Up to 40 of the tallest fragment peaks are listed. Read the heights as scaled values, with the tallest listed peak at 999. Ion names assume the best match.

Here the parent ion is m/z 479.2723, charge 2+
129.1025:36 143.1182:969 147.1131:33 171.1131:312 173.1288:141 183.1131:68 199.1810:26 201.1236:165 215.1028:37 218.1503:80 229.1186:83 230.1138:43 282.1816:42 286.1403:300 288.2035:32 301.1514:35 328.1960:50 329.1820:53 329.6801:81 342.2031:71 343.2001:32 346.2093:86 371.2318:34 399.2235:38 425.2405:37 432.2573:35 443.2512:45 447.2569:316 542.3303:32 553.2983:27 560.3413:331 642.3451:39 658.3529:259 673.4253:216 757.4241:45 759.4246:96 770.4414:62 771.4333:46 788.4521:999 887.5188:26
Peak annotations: y4 432.2573, y6 658.3529, y6++ 329.6801, y7 757.4241, b2 201.1236, b2-H2O 183.1131, b3-H2O 282.1816, a2 173.1288
Peptide call: VTVPELGSR
Chance of being right: 90%
Chemical formula: C41H72N12O14
Calculated monoisotopic mass: 956.5291 Da
Explained intensity: 15%
Protein: LPS-assembly lipoprotein LptE (lptE, Q9KTE8)
Position in protein: 119-127
Protein's organism: Vibrio cholerae
Neutral mass: 956.530 Da
Residues the ladder does not order: V1-T2, P4-E5, L6-R9
Another precursor seems to contribute: AVDLLTQAK (2+), giving y1 147.1131, b2 171.1131, y2 218.1503, b3 286.1403, y3 346.2093, b4 399.2235, y4 447.2569, y5 560.3413, y6 673.4253, y7 788.4521, y8 887.5188

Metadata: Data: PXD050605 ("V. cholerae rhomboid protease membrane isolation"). The specimen is from Vibrio cholerae O1 biovar El Tor str. N16961. Experimental condition: strain: N16961; material: membrane fraction; fraction: gel band 10. The protease used was trypsin. Instrument of acquisition: Orbitrap Fusion Lumos.